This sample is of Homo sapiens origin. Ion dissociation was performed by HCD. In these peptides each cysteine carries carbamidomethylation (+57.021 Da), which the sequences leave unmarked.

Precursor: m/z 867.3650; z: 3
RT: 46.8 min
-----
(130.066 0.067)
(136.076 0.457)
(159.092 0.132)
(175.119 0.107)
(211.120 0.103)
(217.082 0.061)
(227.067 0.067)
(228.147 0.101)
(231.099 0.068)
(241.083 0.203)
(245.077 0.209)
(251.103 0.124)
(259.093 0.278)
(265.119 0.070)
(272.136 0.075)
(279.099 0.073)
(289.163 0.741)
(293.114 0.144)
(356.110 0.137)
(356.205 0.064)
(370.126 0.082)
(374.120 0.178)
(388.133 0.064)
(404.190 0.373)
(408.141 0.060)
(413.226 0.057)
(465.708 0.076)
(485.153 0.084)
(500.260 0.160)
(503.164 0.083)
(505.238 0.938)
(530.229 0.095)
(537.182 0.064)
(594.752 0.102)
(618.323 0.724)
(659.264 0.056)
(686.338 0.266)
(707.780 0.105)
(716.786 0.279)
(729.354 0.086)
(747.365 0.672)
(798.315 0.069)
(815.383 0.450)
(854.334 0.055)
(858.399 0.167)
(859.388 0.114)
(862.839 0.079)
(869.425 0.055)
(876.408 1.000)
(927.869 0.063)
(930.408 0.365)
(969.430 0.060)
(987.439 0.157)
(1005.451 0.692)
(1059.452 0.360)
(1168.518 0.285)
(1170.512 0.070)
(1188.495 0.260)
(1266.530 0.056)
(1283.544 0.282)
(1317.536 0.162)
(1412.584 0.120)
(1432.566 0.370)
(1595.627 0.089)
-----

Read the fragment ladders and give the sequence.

The precursor's neutral mass is 2599.073 Da, given m/z 867.3650 and charge 3+.

We read the y series from the C-terminus, starting from water plus a proton (19.018):
y1 175.119: +156.101 = R
y2 289.163: +114.044 = N
y3 404.190: +115.027 = D
y4 505.238: +101.048 = T
y5 618.323: +113.085 = L/I
y6 747.365: +129.042 = E
y7 876.408: +129.043 = E
y8 1005.451: +129.043 = E
y9 1168.518: +163.067 = Y
y10 1283.544: +115.026 = D
y11 1412.584: +129.040 = E
The last y ion falls 1187.50 short of MH+, which corresponds to an unassigned stretch

b ions in order from the N-terminus, measured from a proton (1.007):
b2 228.147: +227.140 = a mass that would fit A + R, or L/I + N, or Q + V
b3 356.205: +128.058 = Q
b4 413.226: +57.021 = G
b5 500.260: +87.034 = S
b6 686.338: +186.078 = W
b7 815.383: +129.045 = E
b8 930.408: +115.025 = D
b9 1059.452: +129.044 = E
b10 1188.495: +129.043 = E
b11 1317.536: +129.041 = E
b12 1432.566: +115.030 = D
b13 1595.627: +163.061 = Y

That gives {227.140}QGSWEDEEEDYEEELTDNR; these steps do not settle the rest. Each L may be isoleucine.

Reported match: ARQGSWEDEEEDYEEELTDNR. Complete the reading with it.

- AR: calculated 227.138, observed 227.140
The peptide's calculated mass is 2599.058 Da.

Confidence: near certain, 99%
Labelled peaks:
* 175.12 = y1 +R
* 289.16 = y2 +N
* 404.19 = y3 +D
* 505.24 = y4 +T
* 618.32 = y5 +L
* 747.37 = y6 +E
* 876.41 = y7 +E
* 1005.45 = y8 +E
* 1168.52 = y9 +Y
* 1283.54 = y10 +D
* 1412.58 = y11 +E
* 228.15 = b2 +AR
* 356.21 = b3 +Q
* 413.23 = b4 +G
* 500.26 = b5 +S
* 686.34 = b6 +W
* 815.38 = b7 +E
* 930.41 = b8 +D
* 465.71 = b8^2
* 1059.45 = b9 +E
* 530.23 = b9^2
* 1188.50 = b10 +E
* 594.75 = b10^2
* 1317.54 = b11 +E
* 1432.57 = b12 +D
* 716.79 = b12^2
* 1595.63 = b13 +Y
* 798.32 = b13^2
* 862.84 = b14^2 +E
* 272.14 = y2-NH3
* 729.35 = y6-H2O
* 858.40 = y7-H2O
* 859.39 = y7-NH3
* 987.44 = y8-H2O
* 211.12 = b2-NH3
* 707.78 = b12-H2O^2
* 854.33 = b14-NH3^2
* 217.08 = TD internal
* 227.07 = ED-H2O internal
* 231.10 = EE-CO internal
* 241.08 = EE-H2O internal
* 245.08 = ED internal
* 251.10 = DY-CO internal
* 259.09 = EE internal
* 265.12 = YE-CO internal
* 279.10 = DY internal
* 293.11 = YE internal
* 356.11 = EDE-H2O internal
* 370.13 = EEE-H2O internal
* 374.12 = EDE internal
* 388.13 = EEE internal
* 408.14 = EDY internal
* 503.16 = EDEE internal
* 537.18 = EEDY internal
* 136.08 = immonium Y
* 159.09 = immonium W